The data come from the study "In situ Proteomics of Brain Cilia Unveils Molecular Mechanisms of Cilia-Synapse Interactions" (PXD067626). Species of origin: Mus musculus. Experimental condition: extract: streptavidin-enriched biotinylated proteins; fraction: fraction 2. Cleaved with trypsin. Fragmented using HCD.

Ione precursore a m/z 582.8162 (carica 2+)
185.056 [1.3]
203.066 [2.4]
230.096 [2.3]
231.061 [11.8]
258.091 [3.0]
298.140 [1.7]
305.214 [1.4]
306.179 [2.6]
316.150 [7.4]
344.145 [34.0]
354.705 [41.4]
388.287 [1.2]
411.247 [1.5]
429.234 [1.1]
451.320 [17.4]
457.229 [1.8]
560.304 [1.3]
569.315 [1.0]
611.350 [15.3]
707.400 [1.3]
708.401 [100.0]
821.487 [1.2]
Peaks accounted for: 451.320 [y1], 611.350 [y2], 708.401 [y3], 821.487 [y4], 411.247 [y4++], 231.061 [b2], 344.145 [b3], 457.229 [b4], 203.066 [a2], 316.150 [a3], 429.234 [a4], 230.096 [int(PC(cam)-CO)], 258.091 [int(PC(cam))], 305.214 [whole tag]
Assignment: DDLIPC(cam)K(tmtpro) (firm)
PTMs: carbamidomethylation on C6 and a TMTpro tag on K7 | Calculated mass: 1163.6181 Da | Precursor mass error: -0.2 ppm | Intensity explained: 79% | Bond coverage: 5 of 6 | Residues whose order the peaks leave open: none